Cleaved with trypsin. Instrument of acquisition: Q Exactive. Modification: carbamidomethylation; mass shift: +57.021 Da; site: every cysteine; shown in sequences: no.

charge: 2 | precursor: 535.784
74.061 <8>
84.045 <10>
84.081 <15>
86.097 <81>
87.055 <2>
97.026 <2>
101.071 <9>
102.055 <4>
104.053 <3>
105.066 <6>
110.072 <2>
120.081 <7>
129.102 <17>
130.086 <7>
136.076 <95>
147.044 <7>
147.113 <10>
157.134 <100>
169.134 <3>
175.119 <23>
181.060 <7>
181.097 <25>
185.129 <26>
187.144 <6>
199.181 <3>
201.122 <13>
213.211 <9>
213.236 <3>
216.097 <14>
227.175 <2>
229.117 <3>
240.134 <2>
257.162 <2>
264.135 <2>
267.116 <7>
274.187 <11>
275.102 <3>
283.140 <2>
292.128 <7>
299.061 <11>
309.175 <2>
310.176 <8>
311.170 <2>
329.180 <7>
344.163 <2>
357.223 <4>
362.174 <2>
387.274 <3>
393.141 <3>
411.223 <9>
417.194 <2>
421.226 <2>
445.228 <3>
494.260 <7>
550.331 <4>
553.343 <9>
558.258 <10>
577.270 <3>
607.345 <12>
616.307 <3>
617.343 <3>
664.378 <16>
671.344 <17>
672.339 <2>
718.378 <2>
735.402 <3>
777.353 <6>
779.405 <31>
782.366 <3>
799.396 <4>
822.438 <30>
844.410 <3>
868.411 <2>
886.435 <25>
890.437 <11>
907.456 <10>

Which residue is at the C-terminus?
K, lysine.

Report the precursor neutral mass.
Mass (neutral) 1069.553 Da, computed as (m/z − 1.00728) × 2.

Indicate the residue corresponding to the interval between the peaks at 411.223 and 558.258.
With a residue mass of 147.035, methionine (M) with oxidation matches the gap of 147.035.

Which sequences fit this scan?
ALSQLM(ox)TYK
Estimated confidence: fairly confident, 90%

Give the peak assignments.
immonium T	74.061
immonium Q-17	84.045
immonium K-17	84.081
immonium L/I	86.097
immonium Q	101.071
immonium M	104.053
y1-18	129.102
y1-17	130.086
immonium Y	136.076
y1	147.113
a2	157.134
b2	185.129
internal-LS	201.122
internal-SQ	216.097
y2	310.176
internal-LSQ-18	311.170
internal-LSQ	329.180
internal-LM(ox)T-18	344.163
internal-LM(ox)T	362.174
y3	411.223
y4-64	494.260
y4	558.258
y5-64	607.345
y5	671.344
y6-64	735.402
y6	799.396
y7-64	822.438
y7	886.435
Probable second peptide in the scan: YQDNYIVR, charge 2, m/z 535.77; its peaks: y1 175.119, y2 274.187, b2 292.128, y3 387.274, y4 550.331, y5 664.378, y6 779.405